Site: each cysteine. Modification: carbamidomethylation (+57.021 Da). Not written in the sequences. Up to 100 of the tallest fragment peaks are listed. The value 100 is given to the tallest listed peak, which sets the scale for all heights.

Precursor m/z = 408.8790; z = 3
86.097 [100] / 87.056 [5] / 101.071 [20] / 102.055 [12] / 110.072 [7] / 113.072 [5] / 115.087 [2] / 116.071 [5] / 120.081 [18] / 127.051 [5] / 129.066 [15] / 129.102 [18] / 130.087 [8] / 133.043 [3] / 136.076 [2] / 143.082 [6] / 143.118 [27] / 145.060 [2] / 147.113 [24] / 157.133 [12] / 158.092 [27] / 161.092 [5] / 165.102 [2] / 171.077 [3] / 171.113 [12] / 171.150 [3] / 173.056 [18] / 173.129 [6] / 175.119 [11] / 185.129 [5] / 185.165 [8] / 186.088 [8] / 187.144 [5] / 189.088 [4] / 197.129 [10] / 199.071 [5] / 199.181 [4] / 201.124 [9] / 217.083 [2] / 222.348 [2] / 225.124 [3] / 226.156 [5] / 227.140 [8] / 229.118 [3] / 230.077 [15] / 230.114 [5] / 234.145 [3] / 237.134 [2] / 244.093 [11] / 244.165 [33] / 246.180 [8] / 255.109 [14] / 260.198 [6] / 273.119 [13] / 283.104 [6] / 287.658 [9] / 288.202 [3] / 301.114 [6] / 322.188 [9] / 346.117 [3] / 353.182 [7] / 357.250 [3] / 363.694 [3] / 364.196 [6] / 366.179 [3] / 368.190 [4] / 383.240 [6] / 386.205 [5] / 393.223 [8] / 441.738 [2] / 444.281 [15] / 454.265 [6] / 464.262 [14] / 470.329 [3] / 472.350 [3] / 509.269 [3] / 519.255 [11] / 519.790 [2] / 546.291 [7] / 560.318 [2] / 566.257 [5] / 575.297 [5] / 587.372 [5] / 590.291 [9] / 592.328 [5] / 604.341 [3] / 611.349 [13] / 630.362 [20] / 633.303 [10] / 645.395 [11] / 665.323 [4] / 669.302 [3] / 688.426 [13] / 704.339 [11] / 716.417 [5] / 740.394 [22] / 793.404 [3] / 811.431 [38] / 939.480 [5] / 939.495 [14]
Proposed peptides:
- LGDGAAES[Formyl]LHVK 90%
Formula: C52H85N15O19 | Theoretical neutral mass: 1223.6146 Da | Precursor mass error: +0.5 ppm | Intensity explained: 37% | Bonds covered: 9 of 11 | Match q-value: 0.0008 | Observed mass: 1223.615 Da | Residues the ladder does not order: L1-G2, S8-L9
Ions assigned:
y1	147.113
y2	246.180
y3	383.240
y5	611.349
y6	740.394
y7	811.431
y8++	441.738
y9	939.495
b2	171.113
y1-H2O	129.102
y1-NH3	130.087
a2	143.118
internal GDG	230.077
internal DGA	244.093
internal GDGA	301.114
internal S[Formyl]LH	366.179
imm L/I	86.097
imm E	102.055
imm H	110.072

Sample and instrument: Source organism: Arabidopsis thaliana. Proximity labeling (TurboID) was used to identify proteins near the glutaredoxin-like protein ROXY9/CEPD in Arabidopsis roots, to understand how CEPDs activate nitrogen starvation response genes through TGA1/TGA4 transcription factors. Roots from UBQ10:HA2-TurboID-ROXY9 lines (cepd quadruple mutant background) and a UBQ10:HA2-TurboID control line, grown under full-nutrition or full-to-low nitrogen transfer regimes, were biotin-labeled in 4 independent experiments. Recorded for this sample: strain: Col-0; material: root; treatment: biotin 150 µM, 1 h; extract: streptavidin pull-down of biotinylated proteins. Digestion: trypsin. Instrument for these spectra: Q Exactive HF. Processing: isotope clusters collapsed and converted to charge 1; other peaks left as measured.